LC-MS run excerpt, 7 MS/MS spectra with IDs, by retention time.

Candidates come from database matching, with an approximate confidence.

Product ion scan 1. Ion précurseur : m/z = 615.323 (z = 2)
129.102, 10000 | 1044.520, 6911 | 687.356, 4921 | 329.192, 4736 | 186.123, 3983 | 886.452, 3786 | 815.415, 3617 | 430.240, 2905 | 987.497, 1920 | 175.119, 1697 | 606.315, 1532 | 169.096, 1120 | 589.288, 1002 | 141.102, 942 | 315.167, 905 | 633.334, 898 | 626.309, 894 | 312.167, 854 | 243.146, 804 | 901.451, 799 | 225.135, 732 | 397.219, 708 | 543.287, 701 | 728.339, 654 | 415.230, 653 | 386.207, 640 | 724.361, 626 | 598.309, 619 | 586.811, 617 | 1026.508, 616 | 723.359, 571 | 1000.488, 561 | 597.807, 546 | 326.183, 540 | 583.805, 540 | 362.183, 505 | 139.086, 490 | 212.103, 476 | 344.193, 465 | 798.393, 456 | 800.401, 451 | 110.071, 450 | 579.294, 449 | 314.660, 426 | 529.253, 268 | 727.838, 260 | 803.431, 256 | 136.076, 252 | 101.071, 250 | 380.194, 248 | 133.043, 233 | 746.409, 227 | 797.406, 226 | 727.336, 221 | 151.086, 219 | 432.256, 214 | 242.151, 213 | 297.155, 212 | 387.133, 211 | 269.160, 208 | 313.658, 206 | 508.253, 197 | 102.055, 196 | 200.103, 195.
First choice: GKGTAQAWTPGR, 0.99
Molecular formula: C53H84N18O16 | Share of listed intensity explained: 65% | Bond coverage: 9 of 11 | Protein: Outer dynein arm-docking complex subunit 3 (ODAD3, A5D8V7) | Organism: Homo sapiens
Assigned peaks:
101.071	immonium Q
169.096	b2-NH3
175.119	y1
186.123	b2
200.103	internal AQ
225.135	b3-H2O
243.146	b3
312.167	y3-NH3
326.183	b4-H2O
329.192	y3
344.193	b4
397.219	b5-H2O
415.230	b5
430.240	y4
543.287	b6
586.811	y11++
598.309	y5-H2O
606.315	precursor-H2O++
687.356	y6
797.406	y7-H2O
798.393	y7-NH3
800.401	b8
815.415	y7
886.452	y8
901.451	b9
987.497	y9
1026.508	y10-H2O
1044.520	y10

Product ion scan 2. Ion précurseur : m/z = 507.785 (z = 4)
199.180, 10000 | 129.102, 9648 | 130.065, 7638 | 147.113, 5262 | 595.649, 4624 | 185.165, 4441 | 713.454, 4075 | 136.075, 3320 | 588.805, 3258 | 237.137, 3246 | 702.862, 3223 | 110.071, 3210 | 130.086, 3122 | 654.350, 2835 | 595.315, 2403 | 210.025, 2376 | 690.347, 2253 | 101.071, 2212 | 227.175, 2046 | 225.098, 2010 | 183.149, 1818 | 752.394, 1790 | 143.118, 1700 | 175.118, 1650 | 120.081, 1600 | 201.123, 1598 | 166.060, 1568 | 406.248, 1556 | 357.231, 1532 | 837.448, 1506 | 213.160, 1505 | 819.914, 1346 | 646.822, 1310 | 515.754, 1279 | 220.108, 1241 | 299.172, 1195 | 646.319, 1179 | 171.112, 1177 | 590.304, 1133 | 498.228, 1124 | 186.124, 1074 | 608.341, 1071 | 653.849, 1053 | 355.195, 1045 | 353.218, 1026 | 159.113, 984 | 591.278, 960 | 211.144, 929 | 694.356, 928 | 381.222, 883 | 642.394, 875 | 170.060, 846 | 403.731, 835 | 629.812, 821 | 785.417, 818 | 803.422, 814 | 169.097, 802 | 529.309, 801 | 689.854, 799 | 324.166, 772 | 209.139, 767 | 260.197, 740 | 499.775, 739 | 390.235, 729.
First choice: LIQGLVLDHGARHPDMKK, 0.90
Molecular formula: C89H150N28O24S | Share of listed intensity explained: 39% | Bond coverage: 8 of 17 | Protein: T-complex protein 1 subunit zeta-2 (CCT6B, Q92526) | Organism: Homo sapiens
Assigned peaks:
101.071	immonium Q
110.071	immonium H
129.102	y1-H2O
130.086	y1-NH3
147.113	y1
199.180	a2
227.175	b2
299.172	internal IQG
406.248	y3
588.805	y10++
646.319	y11++
646.822	y11++ isotope
702.862	y12++
752.394	y13++
803.422	b15-NH3++
837.448	y15++

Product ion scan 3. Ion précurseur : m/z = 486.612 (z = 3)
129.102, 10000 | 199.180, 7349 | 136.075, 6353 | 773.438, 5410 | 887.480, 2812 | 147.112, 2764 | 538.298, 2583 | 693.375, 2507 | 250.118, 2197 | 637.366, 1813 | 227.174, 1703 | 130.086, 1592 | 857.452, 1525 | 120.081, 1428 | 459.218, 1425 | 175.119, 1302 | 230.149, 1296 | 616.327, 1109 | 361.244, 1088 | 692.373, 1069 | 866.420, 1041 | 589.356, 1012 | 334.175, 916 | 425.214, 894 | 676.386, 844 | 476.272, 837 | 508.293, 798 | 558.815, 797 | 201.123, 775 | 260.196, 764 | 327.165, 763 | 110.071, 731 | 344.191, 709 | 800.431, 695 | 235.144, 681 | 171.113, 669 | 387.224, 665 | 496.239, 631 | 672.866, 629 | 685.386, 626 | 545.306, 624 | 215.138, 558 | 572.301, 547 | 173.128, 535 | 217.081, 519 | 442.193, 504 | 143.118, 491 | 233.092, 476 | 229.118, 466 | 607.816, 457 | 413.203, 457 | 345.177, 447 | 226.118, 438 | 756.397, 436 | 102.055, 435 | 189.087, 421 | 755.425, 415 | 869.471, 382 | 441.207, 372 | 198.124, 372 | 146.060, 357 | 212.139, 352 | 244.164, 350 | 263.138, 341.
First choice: LLDTKNPSLDTIK, 0.99
Molecular formula: C64H112N16O22 | Share of listed intensity explained: 55% | Bond coverage: 12 of 12 | Protein: Cilia- and flagella-associated protein 206 (CFAP206, Q8IYR0) | Organism: Homo sapiens
Assigned peaks:
129.102	y1-H2O
130.086	y1-NH3
147.112	y1
199.180	a2
227.174	b2
260.196	y2
327.165	internal DTK-H2O
344.191	internal TKN
345.177	internal DTK
361.244	y3
387.224	y7++
413.203	internal PSLD
459.218	internal DTKN
476.272	y4
508.293	y9++
558.815	y10++
589.356	y5
607.816	y11-NH3++
616.327	y11++
672.866	y12++
676.386	y6
685.386	b6
755.425	y7-H2O
773.438	y7
869.471	b8
887.480	y8

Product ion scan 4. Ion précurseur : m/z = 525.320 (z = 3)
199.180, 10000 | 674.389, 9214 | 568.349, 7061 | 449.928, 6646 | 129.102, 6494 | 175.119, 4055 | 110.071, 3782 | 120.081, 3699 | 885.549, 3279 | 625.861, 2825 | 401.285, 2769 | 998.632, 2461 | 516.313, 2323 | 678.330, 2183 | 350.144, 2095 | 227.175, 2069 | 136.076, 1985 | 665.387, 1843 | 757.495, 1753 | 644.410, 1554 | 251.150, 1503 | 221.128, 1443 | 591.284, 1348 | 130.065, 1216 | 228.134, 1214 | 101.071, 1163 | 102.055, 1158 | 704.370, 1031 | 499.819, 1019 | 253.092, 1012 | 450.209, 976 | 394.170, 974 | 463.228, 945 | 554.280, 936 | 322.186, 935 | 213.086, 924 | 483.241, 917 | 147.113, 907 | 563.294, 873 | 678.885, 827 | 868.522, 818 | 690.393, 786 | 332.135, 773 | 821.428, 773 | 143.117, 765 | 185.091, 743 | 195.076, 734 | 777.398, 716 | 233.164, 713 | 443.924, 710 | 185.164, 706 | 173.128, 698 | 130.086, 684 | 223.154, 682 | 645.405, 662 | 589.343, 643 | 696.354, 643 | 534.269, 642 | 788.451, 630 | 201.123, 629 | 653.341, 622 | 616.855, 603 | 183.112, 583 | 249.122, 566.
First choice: LLPDHLQLKDILR, 0.99
Molecular formula: C72H124N20O19 | Share of listed intensity explained: 65% | Bond coverage: 10 of 12 | Protein: Homocysteine-responsive endoplasmic reticulum-resident ubiquitin-like domain member 2 protein (HERPUD2, Q9BSE4) | Organism: Homo sapiens
Assigned peaks:
101.071	immonium Q
110.071	immonium H
175.119	y1
185.091	internal PD-CO
199.180	a2
213.086	internal PD
223.154	internal HL-CO
227.175	b2
251.150	internal HL
253.092	internal DH
350.144	internal PDH
401.285	y3
449.928	y11+++
463.228	internal LPDH
499.819	y8++
516.313	y4
568.349	y9++
591.284	internal PDHLQ
616.855	y10-H2O++
625.861	y10++
644.410	y5
665.387	y11-H2O++
674.389	y11++
704.370	internal PDHLQL
757.495	y6
868.522	y7-NH3
885.549	y7
998.632	y8

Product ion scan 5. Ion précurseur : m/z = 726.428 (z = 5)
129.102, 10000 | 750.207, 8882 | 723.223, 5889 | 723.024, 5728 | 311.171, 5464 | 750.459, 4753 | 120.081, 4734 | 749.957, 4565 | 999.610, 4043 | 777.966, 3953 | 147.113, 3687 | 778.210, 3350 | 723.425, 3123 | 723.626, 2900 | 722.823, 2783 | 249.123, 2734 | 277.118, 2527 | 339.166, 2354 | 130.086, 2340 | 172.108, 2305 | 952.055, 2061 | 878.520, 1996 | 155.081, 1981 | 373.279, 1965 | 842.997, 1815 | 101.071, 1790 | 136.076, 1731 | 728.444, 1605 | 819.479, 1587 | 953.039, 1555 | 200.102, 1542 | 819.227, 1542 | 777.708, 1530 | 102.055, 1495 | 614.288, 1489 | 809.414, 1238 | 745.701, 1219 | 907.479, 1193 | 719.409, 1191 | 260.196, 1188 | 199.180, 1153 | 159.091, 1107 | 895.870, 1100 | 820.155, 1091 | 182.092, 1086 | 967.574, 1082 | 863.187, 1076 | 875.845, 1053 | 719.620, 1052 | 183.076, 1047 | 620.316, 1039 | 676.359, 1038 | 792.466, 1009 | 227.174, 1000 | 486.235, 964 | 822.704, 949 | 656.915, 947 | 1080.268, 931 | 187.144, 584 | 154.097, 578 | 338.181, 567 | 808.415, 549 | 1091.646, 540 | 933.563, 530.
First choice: QAGVFEPTIVKVKSLKFATEAAITILRIDDLIK, 0.90
Molecular formula: C168H283N41O47 | Share of listed intensity explained: 54% | Bond coverage: 14 of 32 | Protein: T-complex protein 1 subunit alpha (TCP1, P17987) | Organism: Homo sapiens
Assigned peaks:
101.071	a1
102.055	immonium E
120.081	immonium F
129.102	y1-H2O
130.086	y1-NH3
147.113	y1
172.108	a2
182.092	b2-H2O
183.076	b2-NH3
187.144	y3++
200.102	b2
260.196	y2
338.181	b4-H2O
339.166	b4-NH3
373.279	y3
486.235	b5-NH3
614.288	b6-H2O
656.915	y11++
722.823	precursor-H2O^5
723.024	precursor-NH3^5
723.223	precursor-NH3^5 isotope
723.425	precursor-NH3^5 2nd isotope
723.626	precursor-NH3^5 3rd isotope
792.466	y14++
820.155	y22+++
842.997	y15++
878.520	y16++
895.870	y24+++
933.563	y25+++
952.055	y17++
967.574	y8-H2O
999.610	y27+++
1091.646	y29+++

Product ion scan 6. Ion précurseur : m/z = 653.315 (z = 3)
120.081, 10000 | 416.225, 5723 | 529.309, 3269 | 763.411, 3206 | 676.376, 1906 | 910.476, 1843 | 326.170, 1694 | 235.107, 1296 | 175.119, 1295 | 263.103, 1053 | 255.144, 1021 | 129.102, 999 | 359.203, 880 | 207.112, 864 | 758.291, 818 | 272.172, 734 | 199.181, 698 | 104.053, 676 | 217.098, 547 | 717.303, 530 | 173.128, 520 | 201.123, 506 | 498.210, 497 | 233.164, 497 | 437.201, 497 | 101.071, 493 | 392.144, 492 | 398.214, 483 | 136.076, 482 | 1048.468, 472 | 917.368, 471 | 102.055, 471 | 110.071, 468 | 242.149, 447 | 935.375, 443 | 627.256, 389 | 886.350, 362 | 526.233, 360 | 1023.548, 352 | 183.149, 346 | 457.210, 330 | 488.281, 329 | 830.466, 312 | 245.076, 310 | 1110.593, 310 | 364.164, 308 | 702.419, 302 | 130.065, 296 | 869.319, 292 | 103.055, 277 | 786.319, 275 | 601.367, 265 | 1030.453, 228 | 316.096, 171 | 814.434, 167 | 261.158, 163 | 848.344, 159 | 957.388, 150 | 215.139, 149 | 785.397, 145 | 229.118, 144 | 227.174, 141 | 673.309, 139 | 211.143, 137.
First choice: FDEPLDMSLFSFIGSPR, 0.99
Molecular formula: C90H132N20O27S | Share of listed intensity explained: 78% | Bond coverage: 13 of 16 | Protein: Hyaluronidase PH-20 (SPAM1, P38567) | Organism: Homo sapiens
Assigned peaks:
102.055	immonium E
104.053	immonium M
120.081	immonium F
173.128	internal SL-CO
175.119	y1
183.149	internal PL-CO
201.123	internal SL
211.143	internal PL
229.118	internal LD
233.164	internal LF-CO
235.107	a2
245.076	internal DE
255.144	y2-NH3
261.158	internal LF
263.103	b2
272.172	y2
326.170	internal PLD
359.203	y3
392.144	b3
398.214	y4-H2O
416.225	y4
457.210	internal PLDM
529.309	y5
676.376	y6
717.303	b6
763.411	y7
848.344	b7
910.476	y8
917.368	b8-H2O
935.375	b8
1023.548	y9
1030.453	b9-H2O
1048.468	b9
1110.593	y10

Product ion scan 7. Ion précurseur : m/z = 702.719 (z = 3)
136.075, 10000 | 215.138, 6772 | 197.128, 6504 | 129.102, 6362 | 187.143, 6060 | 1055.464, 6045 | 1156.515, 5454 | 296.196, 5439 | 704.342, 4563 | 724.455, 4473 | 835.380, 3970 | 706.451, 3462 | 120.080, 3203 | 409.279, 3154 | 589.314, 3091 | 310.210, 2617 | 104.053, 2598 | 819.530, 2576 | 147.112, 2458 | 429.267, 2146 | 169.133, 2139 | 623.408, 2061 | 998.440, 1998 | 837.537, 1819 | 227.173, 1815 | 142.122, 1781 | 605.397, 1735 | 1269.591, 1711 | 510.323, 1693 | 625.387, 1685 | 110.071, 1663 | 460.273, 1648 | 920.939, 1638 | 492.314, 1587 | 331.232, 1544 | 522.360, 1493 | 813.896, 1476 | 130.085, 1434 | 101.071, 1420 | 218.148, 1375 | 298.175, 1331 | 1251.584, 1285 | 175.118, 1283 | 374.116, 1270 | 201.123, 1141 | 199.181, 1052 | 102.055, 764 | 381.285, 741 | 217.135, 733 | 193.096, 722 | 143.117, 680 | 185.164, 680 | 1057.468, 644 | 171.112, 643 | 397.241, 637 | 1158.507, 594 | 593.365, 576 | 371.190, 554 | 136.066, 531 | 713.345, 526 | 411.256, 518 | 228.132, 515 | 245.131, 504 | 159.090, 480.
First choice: ITLTPVVILTGYMDEELAK, 0.99
Molecular formula: C96H160N20O30S | Share of listed intensity explained: 80% | Bond coverage: 15 of 18 | Protein: Testis-expressed basic protein 1 (TSBP1, Q5SRN2) | Organism: Homo sapiens
Assigned peaks:
102.055	immonium E
104.053	immonium M
129.102	y1-H2O
130.085	y1-NH3
136.075	immonium Y
147.112	y1
187.143	a2
197.128	b2-H2O
199.181	internal IL-CO
201.123	y2-NH3
215.138	b2
218.148	y2
227.173	internal IL
296.196	internal PVV
298.175	internal TPV
310.210	b3-H2O
331.232	y3
374.116	internal DEE
397.241	internal TPVV
409.279	internal PVVI
411.256	b4-H2O
429.267	b4
460.273	y4
522.360	internal PVVIL
589.314	y5
623.408	internal PVVILT
625.387	b6
704.342	y6
706.451	b7-H2O
724.455	b7
819.530	b8-H2O
835.380	y7
837.537	b8
998.440	y8
1055.464	y9
1156.515	y10
1251.584	y11-H2O
1269.591	y11

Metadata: Sample organism: Homo sapiens. Proteins were digested with trypsin. Precursors were fragmented using HCD.